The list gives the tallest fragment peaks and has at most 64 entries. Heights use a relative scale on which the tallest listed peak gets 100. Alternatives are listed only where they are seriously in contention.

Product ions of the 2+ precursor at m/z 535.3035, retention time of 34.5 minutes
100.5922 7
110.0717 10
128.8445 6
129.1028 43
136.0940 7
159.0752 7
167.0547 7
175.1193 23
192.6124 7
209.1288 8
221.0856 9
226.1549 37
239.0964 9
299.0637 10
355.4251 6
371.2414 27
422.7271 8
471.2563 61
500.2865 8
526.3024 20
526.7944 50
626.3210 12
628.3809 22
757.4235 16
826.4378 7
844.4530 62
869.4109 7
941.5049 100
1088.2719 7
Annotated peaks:
- y1+ +R, 175.1193
- y3+ +PV, 371.2414
- y4+ +E, 500.2865
- y5+ +K, 628.3809
- y6+ +E, 757.4235
- y7+ +S, 844.4530
- y7++, 422.7271
- y8+ +P, 941.5049
- y8++, 471.2563
- b2+ +KP, 226.1549
- y7-H2O+, 826.4378
- b2-NH3+, 209.1288
- precursor-H2O++, 526.3024
- precursor-NH3++, 526.7944
Match: KPSEKEPVR (prob. 99%)
Chemical formula: C46H80N14O15
Bond coverage: 7 of 8
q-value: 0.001
Order taken from the database: P7-V8

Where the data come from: Proteins were digested with trypsin. Data were collected with HCD fragmentation on Orbitrap Exploris 480.